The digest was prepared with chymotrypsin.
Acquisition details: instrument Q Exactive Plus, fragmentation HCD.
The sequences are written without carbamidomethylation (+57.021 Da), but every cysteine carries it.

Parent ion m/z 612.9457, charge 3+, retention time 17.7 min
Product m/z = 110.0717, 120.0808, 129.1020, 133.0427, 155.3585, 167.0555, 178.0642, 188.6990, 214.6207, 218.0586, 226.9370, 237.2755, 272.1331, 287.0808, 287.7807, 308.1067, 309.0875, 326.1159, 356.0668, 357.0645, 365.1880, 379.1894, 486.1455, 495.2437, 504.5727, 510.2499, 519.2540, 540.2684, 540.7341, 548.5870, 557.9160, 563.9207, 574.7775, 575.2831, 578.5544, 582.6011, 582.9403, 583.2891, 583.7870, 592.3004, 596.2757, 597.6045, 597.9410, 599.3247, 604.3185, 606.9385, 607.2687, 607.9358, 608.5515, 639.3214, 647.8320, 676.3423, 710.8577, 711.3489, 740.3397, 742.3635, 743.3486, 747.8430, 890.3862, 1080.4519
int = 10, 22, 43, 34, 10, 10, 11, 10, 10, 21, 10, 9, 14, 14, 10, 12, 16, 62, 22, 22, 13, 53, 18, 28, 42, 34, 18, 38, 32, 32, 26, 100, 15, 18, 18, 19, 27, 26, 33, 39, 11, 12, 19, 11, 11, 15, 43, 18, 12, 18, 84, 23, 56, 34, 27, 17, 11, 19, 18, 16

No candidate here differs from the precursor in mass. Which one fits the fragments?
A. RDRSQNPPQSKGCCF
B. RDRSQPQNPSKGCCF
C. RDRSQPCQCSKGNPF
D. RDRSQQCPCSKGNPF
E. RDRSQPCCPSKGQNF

Choice A, RDRSQNPPQSKGCCF.

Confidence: 99%
Matched peaks:
| m/z | ion |
|---|---|
| 120.0808 | imm F |
| 133.0427 | imm C(cam) |
| 214.6207 | b3(2+) |
| 272.1331 | b2 |
| 308.1067 | y2-H2O |
| 326.1159 | y2 |
| 379.1894 | b6(2+) |
| 486.1455 | y3 |
| 540.2684 | b9(2+) |
| 540.7341 | y9(2+) |
| 574.7775 | b10-H2O(2+) |
| 575.2831 | b10-H2O(2+) M+1 |
| 583.7870 | b10(2+) |
| 606.9385 | prec-H2O(3+) |
| 607.2687 | prec-NH3(3+) |
| 639.3214 | b11-NH3(2+) |
| 647.8320 | b11(2+) |
| 676.3423 | b12(2+) |
| 740.3397 | b6-NH3 |
| 747.8430 | b13-NH3(2+) |
| 1080.4519 | y9 |